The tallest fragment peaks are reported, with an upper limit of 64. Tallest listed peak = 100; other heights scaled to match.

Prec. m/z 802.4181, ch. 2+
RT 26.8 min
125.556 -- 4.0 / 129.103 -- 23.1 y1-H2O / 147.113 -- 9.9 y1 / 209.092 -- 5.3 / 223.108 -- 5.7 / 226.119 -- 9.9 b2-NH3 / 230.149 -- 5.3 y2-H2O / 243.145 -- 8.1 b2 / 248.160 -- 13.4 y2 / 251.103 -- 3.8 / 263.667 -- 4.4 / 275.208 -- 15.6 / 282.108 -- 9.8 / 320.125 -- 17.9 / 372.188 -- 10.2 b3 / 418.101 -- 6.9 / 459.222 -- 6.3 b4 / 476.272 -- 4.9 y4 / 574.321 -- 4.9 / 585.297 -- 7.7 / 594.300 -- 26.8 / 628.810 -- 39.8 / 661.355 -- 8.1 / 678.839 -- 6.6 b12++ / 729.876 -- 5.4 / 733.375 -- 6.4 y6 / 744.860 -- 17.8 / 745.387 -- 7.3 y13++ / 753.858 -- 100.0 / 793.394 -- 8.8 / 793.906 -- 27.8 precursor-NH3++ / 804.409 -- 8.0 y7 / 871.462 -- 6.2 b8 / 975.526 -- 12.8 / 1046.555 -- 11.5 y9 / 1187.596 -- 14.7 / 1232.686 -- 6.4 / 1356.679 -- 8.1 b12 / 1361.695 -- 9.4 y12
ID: NKESVNKAQEEVTK
Assignment confidence: 99%
Precursor mass error: +0.2 ppm
Bonds covered: 10 of 13
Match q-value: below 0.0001
Protein match: Structural maintenance of chromosomes protein 2 (SMC2, O95347)
Measured neutral mass: 1602.822 Da
Residues whose order the peaks leave open: N6-K7, Q9-E10, E11-V12

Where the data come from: The study covers Homo sapiens and Mus musculus. Peptides were produced with trypsin as the protease. Recorded on Q Exactive.